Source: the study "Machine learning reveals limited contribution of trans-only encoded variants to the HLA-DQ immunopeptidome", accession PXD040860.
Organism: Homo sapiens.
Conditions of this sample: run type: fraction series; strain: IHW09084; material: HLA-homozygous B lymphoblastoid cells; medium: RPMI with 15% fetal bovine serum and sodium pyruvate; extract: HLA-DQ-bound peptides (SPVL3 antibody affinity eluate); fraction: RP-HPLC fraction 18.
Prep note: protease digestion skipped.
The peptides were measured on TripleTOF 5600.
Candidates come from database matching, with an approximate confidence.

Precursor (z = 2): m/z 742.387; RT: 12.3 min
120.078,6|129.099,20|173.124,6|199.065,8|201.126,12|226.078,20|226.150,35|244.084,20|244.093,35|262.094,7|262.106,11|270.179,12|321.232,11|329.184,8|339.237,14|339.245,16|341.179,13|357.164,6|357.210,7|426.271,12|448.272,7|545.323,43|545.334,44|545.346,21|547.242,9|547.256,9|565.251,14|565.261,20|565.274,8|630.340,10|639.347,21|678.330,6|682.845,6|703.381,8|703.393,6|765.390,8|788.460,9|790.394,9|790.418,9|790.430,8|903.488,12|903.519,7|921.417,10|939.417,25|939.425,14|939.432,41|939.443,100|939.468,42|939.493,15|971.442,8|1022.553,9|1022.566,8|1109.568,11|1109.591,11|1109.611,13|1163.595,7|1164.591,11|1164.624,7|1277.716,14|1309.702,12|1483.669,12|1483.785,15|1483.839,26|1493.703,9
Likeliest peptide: SSSISSFKDPKIST
How sure: secure
Cleavages seen: 10 of 13; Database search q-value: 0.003; From protein: Plastin-2 (LCP1, P13796); Residues: 535-548; Protein's organism: Homo sapiens; Observed mass: 1482.759 Da; Order not fixed by the main ion series: S6-F7, K8-D9
Explained peaks:
448.272,y(4)
545.334,y(5)
788.460,y(7)
1022.553,y(9)
1109.591,y(10)
1309.702,y(12)
262.106,b(3)
939.443,b(9)
1164.591,b(11)
639.347,b(12)++
682.845,b(13)++
244.093,b(3)-H2O
921.417,b(9)-H2O
630.340,b(12)-H2O++
339.237,internal PKI
426.271,internal PKIS
120.078,immonium F